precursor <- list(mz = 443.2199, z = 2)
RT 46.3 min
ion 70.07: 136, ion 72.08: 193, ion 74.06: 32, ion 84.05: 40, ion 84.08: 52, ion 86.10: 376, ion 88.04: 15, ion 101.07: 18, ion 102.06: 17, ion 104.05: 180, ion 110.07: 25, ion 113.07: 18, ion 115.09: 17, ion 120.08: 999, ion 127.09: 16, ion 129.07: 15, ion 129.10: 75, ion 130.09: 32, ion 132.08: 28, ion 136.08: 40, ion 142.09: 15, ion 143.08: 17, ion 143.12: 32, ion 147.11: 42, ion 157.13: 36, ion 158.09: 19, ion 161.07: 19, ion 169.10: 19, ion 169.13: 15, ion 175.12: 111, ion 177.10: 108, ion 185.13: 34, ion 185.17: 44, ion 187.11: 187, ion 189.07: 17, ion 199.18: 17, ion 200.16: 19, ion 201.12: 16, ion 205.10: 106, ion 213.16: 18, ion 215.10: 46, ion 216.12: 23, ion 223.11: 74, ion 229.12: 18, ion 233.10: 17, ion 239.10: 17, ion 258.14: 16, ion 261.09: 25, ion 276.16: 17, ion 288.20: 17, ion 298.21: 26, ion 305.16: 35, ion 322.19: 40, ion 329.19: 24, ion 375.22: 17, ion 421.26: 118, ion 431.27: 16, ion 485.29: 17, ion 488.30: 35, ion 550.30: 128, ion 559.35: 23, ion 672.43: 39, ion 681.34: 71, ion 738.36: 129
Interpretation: FGMEVFR, confident, 99%
Modified residues: none | Molecular formula: C41H60N10O10S | Calculated monoisotopic mass: 884.4215 Da | Precursor mass error: +4.3 ppm | Matched intensity: 57% | Bonds covered: 6 of 6 | Protein's organism: Streptomyces peucetius | Neutral mass: 884.425 Da
Explained peaks: 120.08 is imm F, 72.08 is imm V, 104.05 is imm M, 738.36 is y6, 550.30 is y4, 421.26 is y3, 175.12 is y1, 177.10 is a2, 205.10 is b2, 681.34 is y5, 322.19 is y2, 84.05 is imm E-H2O, 305.16 is y2-NH3, 261.09 is internal ME, 161.07 is internal GM-CO, 158.09 is y1-NH3, 229.12 is internal EV, 102.06 is imm E, 189.07 is internal GM, 233.10 is internal ME-CO, 201.12 is internal EV-CO

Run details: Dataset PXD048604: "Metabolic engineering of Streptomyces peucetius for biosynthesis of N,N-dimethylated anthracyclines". The analysed material came from Streptomyces peucetius subsp. caesius. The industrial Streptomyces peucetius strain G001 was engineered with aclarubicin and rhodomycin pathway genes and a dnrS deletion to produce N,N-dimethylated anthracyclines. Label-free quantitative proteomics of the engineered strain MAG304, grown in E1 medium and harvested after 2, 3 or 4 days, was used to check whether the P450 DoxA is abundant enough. Biomass lysed in SDS buffer, chloroform-methanol precipitation, RapiGest, DTT/iodoacetamide, trypsin digestion, StageTip C18 desalting; nanoLC (HSS T3 C18) on Q Exactive HF, positive DDA, MaxQuant LFQ. The protease used was trypsin. The instrument in this experiment was Q Exactive HF; ions were fragmented by HCD.